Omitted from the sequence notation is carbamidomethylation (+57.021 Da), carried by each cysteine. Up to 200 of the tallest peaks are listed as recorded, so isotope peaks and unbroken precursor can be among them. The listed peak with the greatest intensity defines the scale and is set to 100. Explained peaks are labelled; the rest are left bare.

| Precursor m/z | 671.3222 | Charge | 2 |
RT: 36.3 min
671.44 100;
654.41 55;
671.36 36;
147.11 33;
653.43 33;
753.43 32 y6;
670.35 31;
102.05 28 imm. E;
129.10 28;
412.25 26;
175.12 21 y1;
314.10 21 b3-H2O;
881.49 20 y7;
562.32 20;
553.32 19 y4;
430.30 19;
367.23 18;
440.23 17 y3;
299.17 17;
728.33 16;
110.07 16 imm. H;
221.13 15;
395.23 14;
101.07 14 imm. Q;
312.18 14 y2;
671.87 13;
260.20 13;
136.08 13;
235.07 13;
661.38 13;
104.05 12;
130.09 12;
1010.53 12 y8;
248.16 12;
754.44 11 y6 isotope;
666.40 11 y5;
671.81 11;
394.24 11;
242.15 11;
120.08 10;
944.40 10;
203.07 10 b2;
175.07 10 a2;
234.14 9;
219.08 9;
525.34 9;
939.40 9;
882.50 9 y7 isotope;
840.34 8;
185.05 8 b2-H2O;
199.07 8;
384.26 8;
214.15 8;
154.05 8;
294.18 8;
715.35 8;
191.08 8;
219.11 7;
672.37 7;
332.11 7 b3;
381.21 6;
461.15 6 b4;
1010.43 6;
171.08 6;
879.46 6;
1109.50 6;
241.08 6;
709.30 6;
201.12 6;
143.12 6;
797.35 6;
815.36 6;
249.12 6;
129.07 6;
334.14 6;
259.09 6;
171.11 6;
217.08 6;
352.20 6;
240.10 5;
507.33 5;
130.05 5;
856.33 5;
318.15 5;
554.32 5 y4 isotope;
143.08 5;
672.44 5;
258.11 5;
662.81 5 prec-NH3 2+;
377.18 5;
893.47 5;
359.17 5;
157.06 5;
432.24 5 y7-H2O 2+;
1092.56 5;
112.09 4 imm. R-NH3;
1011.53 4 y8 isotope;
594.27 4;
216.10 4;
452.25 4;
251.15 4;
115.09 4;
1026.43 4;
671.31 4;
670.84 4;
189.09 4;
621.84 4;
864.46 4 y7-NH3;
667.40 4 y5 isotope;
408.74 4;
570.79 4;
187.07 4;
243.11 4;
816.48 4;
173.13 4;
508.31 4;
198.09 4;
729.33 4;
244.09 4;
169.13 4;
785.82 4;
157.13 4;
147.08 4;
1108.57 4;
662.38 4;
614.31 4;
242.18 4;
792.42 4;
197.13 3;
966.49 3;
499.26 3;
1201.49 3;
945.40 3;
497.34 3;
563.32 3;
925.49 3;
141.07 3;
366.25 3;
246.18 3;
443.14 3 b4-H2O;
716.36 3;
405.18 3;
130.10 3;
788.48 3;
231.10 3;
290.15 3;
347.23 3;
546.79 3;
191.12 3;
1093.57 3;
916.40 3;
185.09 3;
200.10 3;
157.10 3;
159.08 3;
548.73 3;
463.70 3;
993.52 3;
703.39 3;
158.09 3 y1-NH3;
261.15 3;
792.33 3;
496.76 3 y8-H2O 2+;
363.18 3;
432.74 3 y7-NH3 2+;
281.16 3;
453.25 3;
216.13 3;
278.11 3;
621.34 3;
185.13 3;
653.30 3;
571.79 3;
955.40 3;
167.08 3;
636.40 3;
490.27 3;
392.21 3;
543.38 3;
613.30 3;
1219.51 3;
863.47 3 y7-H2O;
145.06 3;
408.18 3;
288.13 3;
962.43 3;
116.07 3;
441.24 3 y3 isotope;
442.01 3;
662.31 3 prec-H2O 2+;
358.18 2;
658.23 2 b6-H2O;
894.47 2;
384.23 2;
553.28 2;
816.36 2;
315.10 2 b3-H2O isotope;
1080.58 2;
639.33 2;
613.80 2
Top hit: DSEEQSLLQHR
Estimated confidence: almost certain
Close rivals: none close
Mods: none; Formula: C54H88N18O22; Calculated mass: 1340.6321 Da; Precursor mass error: -1.6 ppm; Intensity explained: 22%; Bonds covered: 9 of 10; Protein match: peptidylprolyl isomerase (FKBP15, A0A671YV90); Organism: Sparus aurata; Neutral mass: 1340.630 Da; Residues the ladder does not order: D1-S2
Another precursor seems to contribute: SM[+15.9949]VAVMDSDSTGK (2+, m/z 672.30): 147.11 y1, 235.07 b2, 334.14 b3, 392.21 y4, 405.18 b4, 594.27 y6, 709.30 y7, 840.34 y8, 939.40 y9, 1010.43 y10

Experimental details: Source organism: Sparus aurata. Gilthead seabream were exposed to mild and more intense levels of different stressors (overcrowding, repeated net-handling, hypoxia) in triplicate tanks, with four fish per tank sampled. Skin mucus proteomes were profiled by shotgun proteomics to find minimally invasive stress biomarkers and stress-related pathway changes. Experimental condition: material: skin mucus; treatment: hypoxia. Digestion protease: trypsin. Spectrometer: Q Exactive.